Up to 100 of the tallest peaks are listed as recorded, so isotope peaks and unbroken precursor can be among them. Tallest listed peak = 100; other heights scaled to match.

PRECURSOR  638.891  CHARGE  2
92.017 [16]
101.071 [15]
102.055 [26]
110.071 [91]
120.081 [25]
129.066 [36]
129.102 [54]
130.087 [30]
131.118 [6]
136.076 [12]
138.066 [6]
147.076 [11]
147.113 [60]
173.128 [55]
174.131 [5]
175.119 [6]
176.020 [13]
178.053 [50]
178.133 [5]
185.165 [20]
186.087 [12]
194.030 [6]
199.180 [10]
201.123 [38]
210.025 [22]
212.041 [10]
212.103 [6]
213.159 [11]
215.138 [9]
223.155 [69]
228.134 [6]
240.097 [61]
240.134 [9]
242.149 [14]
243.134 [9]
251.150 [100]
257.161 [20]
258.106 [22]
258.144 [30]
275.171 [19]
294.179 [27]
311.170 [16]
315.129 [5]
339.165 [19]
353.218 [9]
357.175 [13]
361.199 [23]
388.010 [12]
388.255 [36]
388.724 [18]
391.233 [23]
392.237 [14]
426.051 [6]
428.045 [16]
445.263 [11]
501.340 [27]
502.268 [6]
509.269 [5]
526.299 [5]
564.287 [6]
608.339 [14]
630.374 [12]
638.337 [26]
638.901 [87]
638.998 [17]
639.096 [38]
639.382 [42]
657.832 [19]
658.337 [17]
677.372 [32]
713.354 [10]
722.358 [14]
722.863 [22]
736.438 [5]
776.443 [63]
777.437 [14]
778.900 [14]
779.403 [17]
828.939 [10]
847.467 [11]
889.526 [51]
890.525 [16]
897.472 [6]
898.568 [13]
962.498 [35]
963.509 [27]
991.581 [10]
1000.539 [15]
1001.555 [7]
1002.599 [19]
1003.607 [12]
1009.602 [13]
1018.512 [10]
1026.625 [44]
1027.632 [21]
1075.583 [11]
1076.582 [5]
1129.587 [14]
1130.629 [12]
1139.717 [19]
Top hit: HLQANLVILQK [high]
Modifications: none
Theoretical neutral mass: 1275.7663 Da
Share of listed intensity explained: 45%
Bonds covered: 9 of 10
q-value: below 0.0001
Protein: Putative hydro-lyase PA2116 (PA2116, Q9I1Z9)
Location: 37-47
Neutral mass: 1275.767 Da
Annotated peaks: 101.071 -> immonium Q, 110.071 -> immonium H, 129.102 -> y1-H2O, 130.087 -> y1-NH3, 147.113 -> y1, 185.165 -> LV-CO internal, 186.087 -> AN internal, 213.159 -> LV internal, 223.155 -> a2, 228.134 -> NL internal, 242.149 -> LQ internal, 251.150 -> b2, 257.161 -> y2-H2O, 258.144 -> y2-NH3, 275.171 -> y2, 361.199 -> b3-H2O, 388.255 -> y3, 388.724 -> b7++, 445.263 -> b8++, 501.340 -> y4, 564.287 -> b5, 630.374 -> precursor-NH3++, 677.372 -> b6, 776.443 -> b7, 889.526 -> b8, 890.525 -> b8 iso1, 898.568 -> y8, 1002.599 -> b9, 1003.607 -> b9 iso1, 1009.602 -> y9-NH3, 1026.625 -> y9, 1027.632 -> y9 iso1, 1139.717 -> y10
Likely also present: EQVLENAETYKSQVFK [z=3] - 258.106 -> b2, 294.179 -> y2, 357.175 -> b3, 608.339 -> y5, 736.438 -> y6, 1000.539 -> y8, 1129.587 -> y9

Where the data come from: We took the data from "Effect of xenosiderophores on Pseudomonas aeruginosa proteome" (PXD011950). Sample source (organism): Pseudomonas aeruginosa PAO1. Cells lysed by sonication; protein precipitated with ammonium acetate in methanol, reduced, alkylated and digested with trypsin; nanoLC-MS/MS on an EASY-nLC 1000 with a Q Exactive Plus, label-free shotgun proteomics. The protease used was trypsin.